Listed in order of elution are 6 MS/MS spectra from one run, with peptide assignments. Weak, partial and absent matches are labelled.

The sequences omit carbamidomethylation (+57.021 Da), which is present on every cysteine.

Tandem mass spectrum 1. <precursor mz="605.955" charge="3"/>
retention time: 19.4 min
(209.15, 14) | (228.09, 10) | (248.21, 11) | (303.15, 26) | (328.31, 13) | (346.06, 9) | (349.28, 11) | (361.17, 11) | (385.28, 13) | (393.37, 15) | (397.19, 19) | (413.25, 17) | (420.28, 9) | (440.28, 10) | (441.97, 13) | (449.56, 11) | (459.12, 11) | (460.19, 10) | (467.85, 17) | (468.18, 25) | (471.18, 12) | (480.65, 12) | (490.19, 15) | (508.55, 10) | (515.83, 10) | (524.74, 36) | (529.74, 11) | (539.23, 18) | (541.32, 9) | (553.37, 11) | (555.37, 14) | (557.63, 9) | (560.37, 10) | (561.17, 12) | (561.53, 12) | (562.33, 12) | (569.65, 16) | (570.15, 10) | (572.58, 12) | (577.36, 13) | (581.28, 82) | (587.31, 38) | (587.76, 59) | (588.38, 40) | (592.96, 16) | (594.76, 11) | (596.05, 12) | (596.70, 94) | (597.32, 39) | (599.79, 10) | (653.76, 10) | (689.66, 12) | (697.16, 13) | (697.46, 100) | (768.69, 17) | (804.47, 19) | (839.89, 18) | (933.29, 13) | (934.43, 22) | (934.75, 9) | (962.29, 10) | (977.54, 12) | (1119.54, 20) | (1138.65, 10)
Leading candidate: HADDAAPP[Oxidation]ADAAPAPEKR
Assignment confidence: moderate, 65%
Other candidates: HADDAAP[Oxidation]PADAAPAPEKR, very low, 5%; something else, very low, 30%
Peak identities under the best match:
(209.15, 14) b2+ | (228.09, 10) none | (248.21, 11) none | (303.15, 26) y2+ | (328.31, 13) none | (346.06, 9) none | (349.28, 11) y6++ | (361.17, 11) none | (385.28, 13) none | (393.37, 15) none | (397.19, 19) none | (413.25, 17) none | (420.28, 9) y8++ | (440.28, 10) none | (441.97, 13) none | (449.56, 11) none | (459.12, 11) none | (460.19, 10) none | (467.85, 17) none | (468.18, 25) none | (471.18, 12) none | (480.65, 12) none | (490.19, 15) none | (508.55, 10) none | (515.83, 10) b11-H2O++ | (524.74, 36) b11++ | (529.74, 11) none | (539.23, 18) none | (541.32, 9) none | (553.37, 11) none | (555.37, 14) none | (557.63, 9) none | (560.37, 10) b12++ or y17+++ | (561.17, 12) none | (561.53, 12) none | (562.33, 12) none | (569.65, 16) none | (570.15, 10) y11++ | (572.58, 12) none | (577.36, 13) none | (581.28, 82) b6+ | (587.31, 38) none | (587.76, 59) none | (588.38, 40) none | (592.96, 16) none | (594.76, 11) none | (596.05, 12) none | (596.70, 94) none | (597.32, 39) none | (599.79, 10) none | (653.76, 10) none | (689.66, 12) y14++ | (697.16, 13) none | (697.46, 100) y6+ | (768.69, 17) none | (804.47, 19) y16++ | (839.89, 18) y17++ | (933.29, 13) none | (934.43, 22) none | (934.75, 9) none | (962.29, 10) none | (977.54, 12) b10+ | (1119.54, 20) b12+ | (1138.65, 10) y11+

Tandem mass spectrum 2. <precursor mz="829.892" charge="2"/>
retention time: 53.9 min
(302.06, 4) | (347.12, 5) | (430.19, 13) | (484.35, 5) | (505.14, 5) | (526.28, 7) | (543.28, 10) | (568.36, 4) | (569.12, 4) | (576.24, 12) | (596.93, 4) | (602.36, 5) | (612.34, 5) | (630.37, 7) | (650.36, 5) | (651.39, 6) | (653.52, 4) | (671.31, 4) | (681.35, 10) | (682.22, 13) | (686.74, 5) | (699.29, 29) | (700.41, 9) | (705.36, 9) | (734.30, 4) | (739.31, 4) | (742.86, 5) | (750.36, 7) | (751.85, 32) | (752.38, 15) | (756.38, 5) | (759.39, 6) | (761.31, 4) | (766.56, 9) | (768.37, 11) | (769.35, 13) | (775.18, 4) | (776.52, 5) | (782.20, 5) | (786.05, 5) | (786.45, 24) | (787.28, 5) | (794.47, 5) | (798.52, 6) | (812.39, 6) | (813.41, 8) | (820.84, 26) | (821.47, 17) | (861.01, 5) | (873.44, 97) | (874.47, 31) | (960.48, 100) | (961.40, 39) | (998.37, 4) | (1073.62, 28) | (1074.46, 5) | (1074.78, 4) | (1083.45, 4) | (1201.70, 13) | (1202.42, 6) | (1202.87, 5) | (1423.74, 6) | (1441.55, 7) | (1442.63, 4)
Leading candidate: GVN[Deamidated]GEQLSPAEASAEAK
Assignment confidence: high, 90%
Modified residues: deamidation on N3
Share of listed intensity explained: 74%
Bonds covered: 11 of 16
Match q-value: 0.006
Source protein: Uncharacterized protein (AB1Y20_005533, A0AB34J6U4)
Residues the ladder does not order: G1-V2, N3-E5, S13-A14, A16-K17
Peak identities:
(302.06, 4) none | (347.12, 5) y3+ | (430.19, 13) a5+ | (484.35, 5) none | (505.14, 5) y5+ | (526.28, 7) none | (543.28, 10) none | (568.36, 4) b6-H2O+ | (569.12, 4) b6-NH3+ | (576.24, 12) y6+ | (596.93, 4) none | (602.36, 5) none | (612.34, 5) none | (630.37, 7) none | (650.36, 5) none | (651.39, 6) none | (653.52, 4) none | (671.31, 4) a7+ | (681.35, 10) b7-H2O+ | (682.22, 13) b7-NH3+ | (686.74, 5) none | (699.29, 29) b7+ | (700.41, 9) b7+ isotope | (705.36, 9) y7+ | (734.30, 4) none | (739.31, 4) none | (742.86, 5) none | (750.36, 7) none | (751.85, 32) y15++ | (752.38, 15) none | (756.38, 5) none | (759.39, 6) y8-NH3+ | (761.31, 4) none | (766.56, 9) none | (768.37, 11) b8-H2O+ | (769.35, 13) b8-NH3+ | (775.18, 4) none | (776.52, 5) y8+ | (782.20, 5) none | (786.05, 5) none | (786.45, 24) b8+ | (787.28, 5) b8+ isotope | (794.47, 5) none | (798.52, 6) none | (812.39, 6) none | (813.41, 8) none | (820.84, 26) prec-H2O++ | (821.47, 17) none | (861.01, 5) none | (873.44, 97) y9+ | (874.47, 31) y9+ isotope | (960.48, 100) y10+ | (961.40, 39) y10+ isotope | (998.37, 4) none | (1073.62, 28) y11+ | (1074.46, 5) y11+ isotope | (1074.78, 4) none | (1083.45, 4) b11+ | (1201.70, 13) y12+ | (1202.42, 6) none | (1202.87, 5) none | (1423.74, 6) b15-H2O+ | (1441.55, 7) b15+ | (1442.63, 4) b15+ isotope

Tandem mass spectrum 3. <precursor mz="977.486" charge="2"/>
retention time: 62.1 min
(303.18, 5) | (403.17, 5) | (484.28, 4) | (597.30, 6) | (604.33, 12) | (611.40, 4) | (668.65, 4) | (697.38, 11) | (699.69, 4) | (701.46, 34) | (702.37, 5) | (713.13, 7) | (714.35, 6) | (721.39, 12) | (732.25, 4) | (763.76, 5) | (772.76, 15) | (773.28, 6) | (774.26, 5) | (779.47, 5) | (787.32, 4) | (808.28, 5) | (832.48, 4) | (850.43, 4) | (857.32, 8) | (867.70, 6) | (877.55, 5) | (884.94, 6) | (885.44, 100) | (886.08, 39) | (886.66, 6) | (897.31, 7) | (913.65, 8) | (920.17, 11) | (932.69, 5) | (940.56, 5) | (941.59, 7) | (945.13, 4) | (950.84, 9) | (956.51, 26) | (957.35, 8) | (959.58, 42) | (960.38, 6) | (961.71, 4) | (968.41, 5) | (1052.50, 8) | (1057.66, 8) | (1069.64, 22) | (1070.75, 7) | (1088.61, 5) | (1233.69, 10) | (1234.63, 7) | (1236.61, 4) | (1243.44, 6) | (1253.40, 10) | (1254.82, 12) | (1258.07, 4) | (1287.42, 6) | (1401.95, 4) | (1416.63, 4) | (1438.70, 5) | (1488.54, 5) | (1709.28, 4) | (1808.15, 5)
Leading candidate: ALPANSIDDTAPSPP[Oxidation]GTSVK
Assignment confidence: very low, 30%
Other candidates: something else, moderate, 70%
Peak identities:
(303.18, 5) none | (403.17, 5) none | (484.28, 4) none | (597.30, 6) none | (604.33, 12) y6+ | (611.40, 4) none | (668.65, 4) none | (697.38, 11) none | (699.69, 4) none | (701.46, 34) y7+ | (702.37, 5) y7+ isotope | (713.13, 7) none | (714.35, 6) none | (721.39, 12) none | (732.25, 4) none | (763.76, 5) none | (772.76, 15) none | (773.28, 6) none | (774.26, 5) none | (779.47, 5) none | (787.32, 4) none | (808.28, 5) none | (832.48, 4) none | (850.43, 4) none | (857.32, 8) none | (867.70, 6) none | (877.55, 5) none | (884.94, 6) none | (885.44, 100) y9+ | (886.08, 39) none | (886.66, 6) none | (897.31, 7) b9+ | (913.65, 8) none | (920.17, 11) none | (932.69, 5) none | (940.56, 5) none | (941.59, 7) none | (945.13, 4) none | (950.84, 9) none | (956.51, 26) y10+ | (957.35, 8) y10+ isotope | (959.58, 42) none | (960.38, 6) none | (961.71, 4) none | (968.41, 5) none | (1052.50, 8) b11-NH3+ | (1057.66, 8) y11+ | (1069.64, 22) b11+ | (1070.75, 7) b11+ isotope | (1088.61, 5) none | (1233.69, 10) none | (1234.63, 7) none | (1236.61, 4) b13-NH3+ | (1243.44, 6) none | (1253.40, 10) b13+ | (1254.82, 12) none | (1258.07, 4) none | (1287.42, 6) none | (1401.95, 4) none | (1416.63, 4) none | (1438.70, 5) none | (1488.54, 5) none | (1709.28, 4) none | (1808.15, 5) none

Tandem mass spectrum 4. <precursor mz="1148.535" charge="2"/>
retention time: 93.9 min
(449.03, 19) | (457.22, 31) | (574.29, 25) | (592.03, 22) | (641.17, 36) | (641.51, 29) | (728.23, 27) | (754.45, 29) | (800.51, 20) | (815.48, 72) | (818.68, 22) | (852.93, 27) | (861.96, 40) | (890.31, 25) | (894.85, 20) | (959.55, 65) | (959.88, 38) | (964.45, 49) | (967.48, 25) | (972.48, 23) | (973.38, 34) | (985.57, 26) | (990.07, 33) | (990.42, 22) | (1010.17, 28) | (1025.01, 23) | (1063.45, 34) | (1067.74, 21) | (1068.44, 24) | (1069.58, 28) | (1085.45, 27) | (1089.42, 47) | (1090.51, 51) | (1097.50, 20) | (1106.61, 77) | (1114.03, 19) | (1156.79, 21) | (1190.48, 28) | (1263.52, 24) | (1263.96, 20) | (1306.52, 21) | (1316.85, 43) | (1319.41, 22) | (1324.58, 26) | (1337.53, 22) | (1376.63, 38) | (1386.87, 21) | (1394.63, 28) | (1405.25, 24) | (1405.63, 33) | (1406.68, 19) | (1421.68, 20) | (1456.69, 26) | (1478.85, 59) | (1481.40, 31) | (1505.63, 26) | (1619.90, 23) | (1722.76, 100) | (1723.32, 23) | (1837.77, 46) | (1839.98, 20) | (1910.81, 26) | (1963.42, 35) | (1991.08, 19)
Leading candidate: GATASADPFGDSLFGSSSP[Oxidation]AAAAPK
Assignment confidence: moderate, 65%
Other candidates: GATASADPFGDSLFGSSSPAAAAP[Oxidation]K, very low, 5%; something else, very low, 30%
Peak identities under the best match:
(449.03, 19) none | (457.22, 31) y5+ | (574.29, 25) b7+ | (592.03, 22) none | (641.17, 36) y7+ | (641.51, 29) none | (728.23, 27) y8+ | (754.45, 29) none | (800.51, 20) b9-H2O+ | (815.48, 72) y9+ | (818.68, 22) none | (852.93, 27) y18-H2O++ | (861.96, 40) y18++ | (890.31, 25) none | (894.85, 20) none | (959.55, 65) y11+ | (959.88, 38) none | (964.45, 49) none | (967.48, 25) none | (972.48, 23) b11-H2O+ | (973.38, 34) none | (985.57, 26) none | (990.07, 33) none | (990.42, 22) b11+ | (1010.17, 28) none | (1025.01, 23) y22-H2O++ | (1063.45, 34) none | (1067.74, 21) none | (1068.44, 24) none | (1069.58, 28) none | (1085.45, 27) none | (1089.42, 47) none | (1090.51, 51) none | (1097.50, 20) none | (1106.61, 77) y12+ | (1114.03, 19) none | (1156.79, 21) none | (1190.48, 28) b13+ | (1263.52, 24) none | (1263.96, 20) none | (1306.52, 21) y14+ | (1316.85, 43) none | (1319.41, 22) none | (1324.58, 26) none | (1337.53, 22) b14+ | (1376.63, 38) b15-H2O+ | (1386.87, 21) none | (1394.63, 28) b15+ | (1405.25, 24) none | (1405.63, 33) none | (1406.68, 19) none | (1421.68, 20) y15+ | (1456.69, 26) none | (1478.85, 59) y16+ | (1481.40, 31) b16+ | (1505.63, 26) none | (1619.90, 23) none | (1722.76, 100) y18+ | (1723.32, 23) none | (1837.77, 46) y19+ | (1839.98, 20) b20+ | (1910.81, 26) b21+ | (1963.42, 35) none | (1991.08, 19) none

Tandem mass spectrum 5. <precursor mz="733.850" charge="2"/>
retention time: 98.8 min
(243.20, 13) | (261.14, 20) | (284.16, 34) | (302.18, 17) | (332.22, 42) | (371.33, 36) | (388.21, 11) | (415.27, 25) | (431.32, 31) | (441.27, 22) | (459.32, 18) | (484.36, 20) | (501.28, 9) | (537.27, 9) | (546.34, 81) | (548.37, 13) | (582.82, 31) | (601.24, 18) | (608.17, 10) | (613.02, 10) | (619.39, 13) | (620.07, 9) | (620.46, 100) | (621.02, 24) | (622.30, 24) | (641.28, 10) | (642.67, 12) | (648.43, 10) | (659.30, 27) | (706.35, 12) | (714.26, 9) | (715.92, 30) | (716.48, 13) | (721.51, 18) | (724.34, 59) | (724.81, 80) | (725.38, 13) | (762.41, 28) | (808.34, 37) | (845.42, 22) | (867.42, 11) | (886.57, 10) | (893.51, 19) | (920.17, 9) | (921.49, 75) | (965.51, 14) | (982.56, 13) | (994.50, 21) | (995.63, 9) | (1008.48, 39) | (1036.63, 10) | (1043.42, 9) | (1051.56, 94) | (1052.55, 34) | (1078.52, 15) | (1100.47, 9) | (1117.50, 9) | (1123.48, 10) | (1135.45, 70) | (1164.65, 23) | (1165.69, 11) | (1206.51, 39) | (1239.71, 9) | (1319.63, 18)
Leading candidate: [Formyl]-LTTDYDALDVANK
Assignment confidence: high, 90%
Modified residues: formylation on the N-terminus
Share of listed intensity explained: 42%
Bonds covered: 9 of 12
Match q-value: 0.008
Source protein: Large ribosomal subunit protein uL23 N-terminal domain-containing protein (AB1Y20_023736, A0AB34JH39)
Residues the ladder does not order: L1-T2, D6-A7, N12-K13
Peak identities:
(243.20, 13) b2+ | (261.14, 20) y2+ | (284.16, 34) none | (302.18, 17) none | (332.22, 42) y3+ | (371.33, 36) none | (388.21, 11) none | (415.27, 25) none | (431.32, 31) y4+ | (441.27, 22) b4-H2O+ | (459.32, 18) b4+ | (484.36, 20) none | (501.28, 9) none | (537.27, 9) none | (546.34, 81) y5+ | (548.37, 13) none | (582.82, 31) none | (601.24, 18) none | (608.17, 10) none | (613.02, 10) y11++ | (619.39, 13) none | (620.07, 9) none | (620.46, 100) none | (621.02, 24) none | (622.30, 24) b5+ | (641.28, 10) none | (642.67, 12) none | (648.43, 10) none | (659.30, 27) y6+ | (706.35, 12) none | (714.26, 9) none | (715.92, 30) none | (716.48, 13) none | (721.51, 18) none | (724.34, 59) none | (724.81, 80) prec-H2O++ | (725.38, 13) none | (762.41, 28) none | (808.34, 37) b7+ | (845.42, 22) y8+ | (867.42, 11) none | (886.57, 10) none | (893.51, 19) none | (920.17, 9) none | (921.49, 75) b8+ | (965.51, 14) none | (982.56, 13) none | (994.50, 21) none | (995.63, 9) none | (1008.48, 39) y9+ | (1036.63, 10) none | (1043.42, 9) none | (1051.56, 94) none | (1052.55, 34) none | (1078.52, 15) none | (1100.47, 9) none | (1117.50, 9) b10-H2O+ | (1123.48, 10) y10+ | (1135.45, 70) b10+ | (1164.65, 23) none | (1165.69, 11) none | (1206.51, 39) b11+ | (1239.71, 9) none | (1319.63, 18) none

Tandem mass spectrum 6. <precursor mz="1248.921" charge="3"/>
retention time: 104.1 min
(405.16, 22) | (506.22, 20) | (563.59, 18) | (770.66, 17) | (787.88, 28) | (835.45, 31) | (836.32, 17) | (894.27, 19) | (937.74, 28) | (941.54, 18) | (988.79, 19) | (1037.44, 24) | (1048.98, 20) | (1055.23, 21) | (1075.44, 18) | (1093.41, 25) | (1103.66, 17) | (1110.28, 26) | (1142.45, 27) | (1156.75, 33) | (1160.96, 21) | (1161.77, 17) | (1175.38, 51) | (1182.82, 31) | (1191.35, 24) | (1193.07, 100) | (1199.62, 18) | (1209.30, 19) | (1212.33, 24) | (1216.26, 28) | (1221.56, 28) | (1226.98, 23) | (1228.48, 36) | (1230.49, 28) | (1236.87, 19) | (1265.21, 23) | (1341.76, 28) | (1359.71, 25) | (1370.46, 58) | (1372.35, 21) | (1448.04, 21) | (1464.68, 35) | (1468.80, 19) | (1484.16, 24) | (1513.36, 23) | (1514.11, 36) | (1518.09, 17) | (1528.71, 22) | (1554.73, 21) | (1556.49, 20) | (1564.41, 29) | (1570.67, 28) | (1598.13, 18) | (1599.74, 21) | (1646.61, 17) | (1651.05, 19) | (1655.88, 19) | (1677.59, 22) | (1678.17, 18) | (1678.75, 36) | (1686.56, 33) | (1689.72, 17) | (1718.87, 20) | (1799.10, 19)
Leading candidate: VCEDLAQSTGGQLPNSLEDNCLSAFQAQHEALLK at M+1
Assignment confidence: high, 90%
Modified residues: only the fixed ones
Share of listed intensity explained: 31%
Bonds covered: 12 of 33
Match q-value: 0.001
Source protein: Uncharacterized protein (AB1Y20_009849, A0AB34K691)
Residues the ladder does not order: V1-E3, D4-L5, S8-T9, G10-L13, P14-N15, S16-F25, Q26-Q28, H29-E30
Peak identities:
(405.16, 22) none | (506.22, 20) none | (563.59, 18) none | (770.66, 17) none | (787.88, 28) none | (835.45, 31) none | (836.32, 17) none | (894.27, 19) none | (937.74, 28) none | (941.54, 18) b18-H2O++ | (988.79, 19) none | (1037.44, 24) y9+ | (1048.98, 20) none | (1055.23, 21) none | (1075.44, 18) none | (1093.41, 25) none | (1103.66, 17) none | (1110.28, 26) none | (1142.45, 27) none | (1156.75, 33) none | (1160.96, 21) none | (1161.77, 17) none | (1175.38, 51) none | (1182.82, 31) none | (1191.35, 24) none | (1193.07, 100) y21++ | (1199.62, 18) none | (1209.30, 19) none | (1212.33, 24) none | (1216.26, 28) none | (1221.56, 28) none | (1226.98, 23) none | (1228.48, 36) b12-H2O+ | (1230.49, 28) none | (1236.87, 19) none | (1265.21, 23) none | (1341.76, 28) none | (1359.71, 25) b13+ | (1370.46, 58) y25++ | (1372.35, 21) none | (1448.04, 21) none | (1464.68, 35) y27++ | (1468.80, 19) none | (1484.16, 24) none | (1513.36, 23) none | (1514.11, 36) none | (1518.09, 17) b28++ | (1528.71, 22) y28++ | (1554.73, 21) none | (1556.49, 20) none | (1564.41, 29) y29++ | (1570.67, 28) b15+ | (1598.13, 18) none | (1599.74, 21) none | (1646.61, 17) none | (1651.05, 19) b30++ | (1655.88, 19) none | (1677.59, 22) none | (1678.17, 18) none | (1678.75, 36) y31++ | (1686.56, 33) b31++ | (1689.72, 17) none | (1718.87, 20) none | (1799.10, 19) b33++

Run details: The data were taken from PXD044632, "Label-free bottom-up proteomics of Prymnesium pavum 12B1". Source organism: Prymnesium parvum. Experimental condition: strain: 12B1; material: lyophilized cell pellet; extract: tryptic peptides (urea/SDS lysate). The digest was prepared with trypsin. Data were collected with CID fragmentation on Orbitrap Fusion. Low-resolution MS/MS; allow 0.5 m/z on fragment masses.